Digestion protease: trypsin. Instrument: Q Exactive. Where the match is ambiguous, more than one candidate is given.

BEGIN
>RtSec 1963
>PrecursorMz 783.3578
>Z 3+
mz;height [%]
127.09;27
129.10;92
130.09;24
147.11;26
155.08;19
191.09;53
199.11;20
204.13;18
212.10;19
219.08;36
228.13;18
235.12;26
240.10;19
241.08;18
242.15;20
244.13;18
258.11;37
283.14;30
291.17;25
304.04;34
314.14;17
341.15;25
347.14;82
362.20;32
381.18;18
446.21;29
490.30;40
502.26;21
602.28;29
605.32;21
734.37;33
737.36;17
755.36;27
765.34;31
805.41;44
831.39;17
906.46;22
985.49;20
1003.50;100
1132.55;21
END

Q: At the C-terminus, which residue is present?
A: It is lysine (K).

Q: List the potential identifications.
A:
* M(ox)AQVDDQGNLQEPTAEDKASGK (confidence 0.99)

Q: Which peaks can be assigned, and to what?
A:
  147.11 y1
  204.13 y2
  291.17 y3
  362.20 y4
  490.30 y5
  605.32 y6
  734.37 y7
  805.41 y8
  906.46 y9
  1003.50 y10
  502.26 y10^2
  1132.55 y11
  219.08 b2
  347.14 b3
  446.21 b4
  129.10 y1-H2O
  130.09 y1-NH3
  985.49 y10-H2O
  155.08 b2-CH4SO
  283.14 b3-CH4SO
  191.09 a2
  199.11 int PT
  228.13 int QV
  240.10 int QE-H2O
  242.15 int LQ
  244.13 int DK
  258.11 int QE

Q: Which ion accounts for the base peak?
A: m/z 1003.50 corresponds to y10, i.e. the last 10 residues (PTAEDKASGK), charge 1+.